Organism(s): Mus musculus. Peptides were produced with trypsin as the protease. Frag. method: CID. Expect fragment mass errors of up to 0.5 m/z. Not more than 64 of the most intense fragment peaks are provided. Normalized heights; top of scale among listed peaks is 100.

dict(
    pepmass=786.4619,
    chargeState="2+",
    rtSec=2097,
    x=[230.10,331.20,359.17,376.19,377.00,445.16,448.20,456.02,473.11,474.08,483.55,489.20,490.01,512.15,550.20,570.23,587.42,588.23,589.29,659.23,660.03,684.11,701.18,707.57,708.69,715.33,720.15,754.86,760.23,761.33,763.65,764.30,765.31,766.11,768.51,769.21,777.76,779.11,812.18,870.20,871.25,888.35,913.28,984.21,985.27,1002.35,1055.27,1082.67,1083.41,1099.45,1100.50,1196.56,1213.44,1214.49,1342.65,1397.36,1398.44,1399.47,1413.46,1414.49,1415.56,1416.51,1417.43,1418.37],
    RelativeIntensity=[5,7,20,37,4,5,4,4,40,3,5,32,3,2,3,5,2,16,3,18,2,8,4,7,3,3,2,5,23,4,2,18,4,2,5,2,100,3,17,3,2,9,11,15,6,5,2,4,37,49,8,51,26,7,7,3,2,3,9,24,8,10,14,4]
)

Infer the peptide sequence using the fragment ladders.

Precursor: m/z 786.4619; charge: 2+; neutral mass: 1570.909 Da.

Take water plus a proton (19.018) as the start and read the y series from the C-terminus:
y1 376.19: +357.17 = K(+229.16)
y2 489.20: +113.01 = L/I
y3 588.23: +99.03 = V
y4 659.23: +71.00 = A
y5 760.23: +101.00 = T
y6 888.35: +128.12 = Q
y7 1002.35: +114.00 = N
y8 1099.45: +97.10 = P
y9 1213.44: +113.99 = N
Difference between MH+ and the last y ion: 358.48 = E with the terminal +229.16

b series, read from the N-terminus, starting from a proton (1.007):
b2 473.11: +472.10 = a mass that would fit D + Q, or E + N, or G + W, or R + S, after taking off the terminal +229.16
b4 684.11: +211.00 = a mass that would fit N + P
b5 812.18: +128.07 = Q
b6 913.28: +101.10 = T
b7 984.21: +70.93 = A
b8 1083.41: +99.20 = V
b9 1196.56: +113.15 = L/I
Going from the last b ion to the whole peptide (MH+ minus water): 357.35 = K(+229.16)

Result: (+229.16)-ENPNQTAVIK(+229.16), 1570.908 Da (calculated). The steps do not tell L from I, so the letters chosen there are not shown by the ladders.

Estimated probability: 0.99
Peak assignments: b1 or y1-NH3 at 359.17 | y1 at 376.19 | y1 iso1 at 377.00 | a2 at 445.16 | b2-NH3 at 456.02 | b2 at 473.11 | b2 iso1 at 474.08 | y2 at 489.20 | y2 iso1 at 490.01 | y8^2 at 550.20 | y3 at 588.23 | y3 iso1 at 589.29 | y4 at 659.23 | y4 iso1 at 660.03 | b4 at 684.11 | y5 at 760.23 | y5 iso1 at 761.33 | b5 at 812.18 | y6 at 888.35 | b6 at 913.28 | b7 at 984.21 | b7 iso1 at 985.27 | y7 at 1002.35 | b8 at 1083.41 | y8 at 1099.45 | y8 iso1 at 1100.50 | b9 at 1196.56 | y9 at 1213.44 | y9 iso1 at 1214.49